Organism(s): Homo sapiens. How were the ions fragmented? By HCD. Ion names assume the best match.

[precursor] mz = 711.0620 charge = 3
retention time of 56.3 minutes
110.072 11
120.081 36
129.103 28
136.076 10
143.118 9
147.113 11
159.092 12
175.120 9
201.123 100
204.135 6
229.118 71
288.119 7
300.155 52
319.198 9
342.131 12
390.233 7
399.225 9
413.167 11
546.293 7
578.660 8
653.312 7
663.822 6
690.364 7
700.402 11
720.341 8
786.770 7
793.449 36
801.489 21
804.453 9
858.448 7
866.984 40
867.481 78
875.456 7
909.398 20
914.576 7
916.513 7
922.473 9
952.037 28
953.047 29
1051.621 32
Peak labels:
y_1 +K: 147.113
y_3 +TA: 319.198
y_4 +A: 390.233
y_8: 801.489
y_9 +I: 914.576
y_10 +H: 1051.621
y_13++ +GYK: 700.402
y_14++ +W: 793.449
y_15++ +F: 866.984
y_16++ +V: 916.513
y_17++ +A: 952.037
b_2 +DI: 229.118
b_3 +A: 300.155
b_4 +V: 399.225
b_5 +F: 546.293
y_1-H2O: 129.103
a_2: 201.123
immonium H: 110.072
immonium F: 120.081
immonium Y: 136.076
immonium W: 159.092
y_15++ isotope: 867.481
Sequences that fit:
1. DIAVFWGYKHIANLLATAK, probability 0.99
Modifications: none | Bond coverage: 11 of 18 | Taxon: Homo sapiens | Measured neutral mass: 2130.164 Da